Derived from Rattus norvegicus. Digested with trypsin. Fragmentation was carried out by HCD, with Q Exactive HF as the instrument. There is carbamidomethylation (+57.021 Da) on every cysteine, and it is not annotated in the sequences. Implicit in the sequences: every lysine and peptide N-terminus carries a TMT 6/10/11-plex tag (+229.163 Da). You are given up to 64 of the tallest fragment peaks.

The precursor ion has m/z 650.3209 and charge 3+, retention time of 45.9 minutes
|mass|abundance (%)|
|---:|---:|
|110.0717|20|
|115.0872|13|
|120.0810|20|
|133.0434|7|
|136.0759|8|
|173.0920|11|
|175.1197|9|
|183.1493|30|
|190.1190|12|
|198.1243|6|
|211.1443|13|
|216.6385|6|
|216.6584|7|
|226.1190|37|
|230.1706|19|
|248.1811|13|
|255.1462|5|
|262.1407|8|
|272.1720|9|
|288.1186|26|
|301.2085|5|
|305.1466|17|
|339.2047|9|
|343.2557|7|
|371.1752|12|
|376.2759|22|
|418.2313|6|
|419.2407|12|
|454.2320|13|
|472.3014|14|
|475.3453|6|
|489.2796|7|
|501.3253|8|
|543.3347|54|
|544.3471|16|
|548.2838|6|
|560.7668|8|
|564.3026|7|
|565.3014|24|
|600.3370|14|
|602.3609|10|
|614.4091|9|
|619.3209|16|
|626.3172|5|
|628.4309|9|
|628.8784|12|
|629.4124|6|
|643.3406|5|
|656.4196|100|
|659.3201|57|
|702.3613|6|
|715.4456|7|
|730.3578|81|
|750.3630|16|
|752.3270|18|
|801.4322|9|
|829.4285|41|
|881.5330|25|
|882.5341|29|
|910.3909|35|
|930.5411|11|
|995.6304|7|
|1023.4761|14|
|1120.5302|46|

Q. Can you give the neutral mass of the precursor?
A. 1947.941 Da, where the mass equals 3 times (m/z − 1.00728).

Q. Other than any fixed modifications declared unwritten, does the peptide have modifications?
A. No, none.

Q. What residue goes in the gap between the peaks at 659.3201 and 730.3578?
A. They sit 71.0377 apart, and that matches alanine (A) (residue mass 71.0371).

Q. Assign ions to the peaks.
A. 730.3578: b(5); 659.3201: b(4); 1120.5302: y(9); 829.4285: b(6); 910.3909: y(7); 120.0810: imm F; 230.1706: cleaved tag; 750.3630: y(6); 619.3209: y(5); 1023.4761: y(8); 419.2407: y(3); 371.1752: internal PLC; 272.1720: y(2); 175.1197: y(1); 801.4322: a(6); 560.7668: y(9)++; 133.0434: imm C(cam); 702.3613: a(5); 548.2838: y(4); 255.1462: y(2)-NH3; 301.2085: b(1)

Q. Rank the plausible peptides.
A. ANEDAVPLCMAEFPR, 99%

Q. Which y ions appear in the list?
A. y1, y2, y3, y4, y5, y6, y7, y8 and y9.

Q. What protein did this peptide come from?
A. Alpha-ketoglutarate-dependent dioxygenase FTO (Fto, Q2A121), residues 163 to 177; the same sequence is also encoded elsewhere (other genes: 1).

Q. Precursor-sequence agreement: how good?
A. Using the theoretical m/z of 650.3201, one obtains an error of +1.2 ppm.

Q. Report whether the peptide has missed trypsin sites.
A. None present.